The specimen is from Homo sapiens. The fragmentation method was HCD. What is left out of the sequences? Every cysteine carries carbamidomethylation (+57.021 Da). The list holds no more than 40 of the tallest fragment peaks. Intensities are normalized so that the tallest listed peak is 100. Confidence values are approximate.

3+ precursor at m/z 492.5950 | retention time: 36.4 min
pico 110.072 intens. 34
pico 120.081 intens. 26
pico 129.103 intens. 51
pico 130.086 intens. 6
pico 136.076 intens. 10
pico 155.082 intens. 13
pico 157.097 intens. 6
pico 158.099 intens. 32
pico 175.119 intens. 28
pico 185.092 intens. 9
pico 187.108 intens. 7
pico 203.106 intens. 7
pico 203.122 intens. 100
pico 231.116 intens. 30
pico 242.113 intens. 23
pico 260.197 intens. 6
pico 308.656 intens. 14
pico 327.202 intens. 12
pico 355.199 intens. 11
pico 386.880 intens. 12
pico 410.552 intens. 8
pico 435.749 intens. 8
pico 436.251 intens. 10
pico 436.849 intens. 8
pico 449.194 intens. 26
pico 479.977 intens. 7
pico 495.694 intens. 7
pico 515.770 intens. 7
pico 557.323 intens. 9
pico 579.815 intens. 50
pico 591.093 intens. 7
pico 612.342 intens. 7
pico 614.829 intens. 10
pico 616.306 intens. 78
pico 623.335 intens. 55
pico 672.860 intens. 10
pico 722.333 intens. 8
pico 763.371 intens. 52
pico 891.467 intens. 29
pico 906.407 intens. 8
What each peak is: y1+ +R 175.119 | y5+ 616.306 | y5++ 308.656 | y6+ +F 763.371 | y7+ +K 891.467 | y10++ +PGL 579.815 | y10+++ 386.880 | y11++ +S 623.335 | y12++ +V 672.860 | b2+ +MV 231.116 | a2+ 203.122 | int(PG) 155.082 | int(SP-CO) 157.097 | int(SP) 185.092 | int(VS) 187.108 | int(SPG) 242.113 | int(SPGL) 355.199 | imm(F) 120.081
ID: MVSPGLKFPTQDR
Reliability: firm, 99%
Molecular formula: C65H106N18O19S | Error: +2.0 ppm | Explained intensity: 66% | Bonds covered: 7 of 12 | Measured neutral mass: 1474.763 Da